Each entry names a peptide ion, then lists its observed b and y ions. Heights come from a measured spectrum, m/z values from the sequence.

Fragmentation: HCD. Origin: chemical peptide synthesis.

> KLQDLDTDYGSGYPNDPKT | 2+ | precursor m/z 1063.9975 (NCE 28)
242.186 | 2 "b2"
248.160 | 7 "y2"
345.213 | 100 "y3"
370.245 | 5 "b3"
460.240 | 3 "y4"
485.272 | 11 "b4"
598.356 | 8 "b5"
671.336 | 45 "y6"
713.383 | 14 "b6"
814.430 | 5 "b7"
834.399 | 4 "y7"
891.421 | 5 "y8"
929.457 | 16 "b8"
978.453 | 4 "y9"
999.950 | 2 "y18 2+"
1004.468 | 2 "b18 2+"
1035.474 | 8 "y10"
1092.521 | 6 "b9"
1149.542 | 3 "b10"
1198.537 | 9 "y11"
1236.574 | 2 "b11"
1293.596 | 2 "b12"
1313.564 | 3 "y12"
1414.612 | 4 "y13"
1456.659 | 10 "b13"

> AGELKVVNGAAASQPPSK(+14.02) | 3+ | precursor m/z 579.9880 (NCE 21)
129.066 | 1 "b2"
221.637 | 7 "y4 2+"
258.108 | 3 "b3"
329.182 | 11 "y6 2+"
345.213 | 1 "y3"
364.701 | 7 "y7 2+"
371.193 | 6 "b4"
400.219 | 19 "y8 2+"
406.237 | 1 "b8 2+"
434.748 | 20 "b9 2+"
435.738 | 1 "y9 2+"
442.266 | 100 "y4"
470.267 | 44 "b10 2+"
499.287 | 2 "b5"
505.785 | 65 "b11 2+"
541.304 | 37 "b12 2+"
570.325 | 23 "y5"
584.820 | 15 "b13 2+"
598.356 | 3 "b6"
648.849 | 19 "b14 2+"
657.357 | 70 "y6"
684.386 | 2 "y14 2+"
697.424 | 7 "b7"
728.394 | 57 "y7"
740.928 | 2 "y15 2+"
799.431 | 43 "y8"
811.467 | 7 "b8"
868.489 | 16 "b9"
870.468 | 1 "y9"
927.489 | 2 "y10"
939.526 | 27 "b10"
1010.563 | 13 "b11"
1081.600 | 5 "b12"
1168.632 | 1 "b13"
1296.691 | 2 "b14"

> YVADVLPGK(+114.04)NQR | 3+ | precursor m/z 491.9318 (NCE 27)
175.119 | 2 "y1"
263.139 | 18 "b2"
303.178 | 1 "y2"
334.176 | 2 "b3"
407.220 | 97 "y6 2+"
417.220 | 4 "y3"
449.203 | 8 "b4"
463.762 | 17 "y7 2+"
513.296 | 1 "y8 2+"
548.271 | 7 "b5"
570.810 | 2 "y9 2+"
606.328 | 12 "y10 2+"
655.862 | 3 "y11 2+"
659.358 | 2 "y4"
661.356 | 2 "b6"
716.380 | 11 "y5"
813.433 | 100 "y6"
815.430 | 4 "b8"
926.517 | 7 "y7"